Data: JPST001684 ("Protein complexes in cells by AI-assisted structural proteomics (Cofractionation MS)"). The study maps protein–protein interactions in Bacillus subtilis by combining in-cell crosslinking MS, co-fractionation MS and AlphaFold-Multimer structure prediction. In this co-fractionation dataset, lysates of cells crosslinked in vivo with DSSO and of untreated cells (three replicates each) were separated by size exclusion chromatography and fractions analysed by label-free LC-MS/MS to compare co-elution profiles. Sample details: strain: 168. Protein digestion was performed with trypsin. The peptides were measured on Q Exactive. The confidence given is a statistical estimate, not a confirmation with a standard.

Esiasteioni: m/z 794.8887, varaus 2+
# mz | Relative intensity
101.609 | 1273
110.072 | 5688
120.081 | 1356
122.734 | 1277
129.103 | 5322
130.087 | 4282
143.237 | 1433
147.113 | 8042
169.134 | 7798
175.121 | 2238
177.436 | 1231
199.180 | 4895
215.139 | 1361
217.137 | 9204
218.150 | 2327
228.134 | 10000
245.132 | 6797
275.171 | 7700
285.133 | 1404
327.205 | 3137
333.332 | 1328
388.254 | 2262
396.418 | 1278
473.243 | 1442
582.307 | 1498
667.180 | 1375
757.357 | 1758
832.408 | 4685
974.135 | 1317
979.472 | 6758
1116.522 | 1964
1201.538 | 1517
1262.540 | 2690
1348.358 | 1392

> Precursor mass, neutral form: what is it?
From (m/z − 1.00728) × 2 we get 1587.763 Da.

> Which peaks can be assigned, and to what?
110.072: imm. H
120.081: imm. F
129.103: y1-H2O
130.087: y1-NH3
147.113: y1
217.137: a2
218.150: y2
245.132: b2
275.171: y3
285.133: int(HF)
388.254: y4
473.243: b4
832.408: y8
979.472: y9
1116.522: y10

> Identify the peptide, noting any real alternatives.
1. LMLDHFGEEELGAK (99%)

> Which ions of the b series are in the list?
b2 and b4.

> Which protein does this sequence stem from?
Probable tartrate dehydrogenase/decarboxylase (ycsA, P42958), residues 303 to 316.

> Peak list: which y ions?
y1, y2, y3, y4, y8, y9 and y10.

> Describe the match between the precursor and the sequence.
Error +1.6 ppm vs. calculated m/z 794.8874.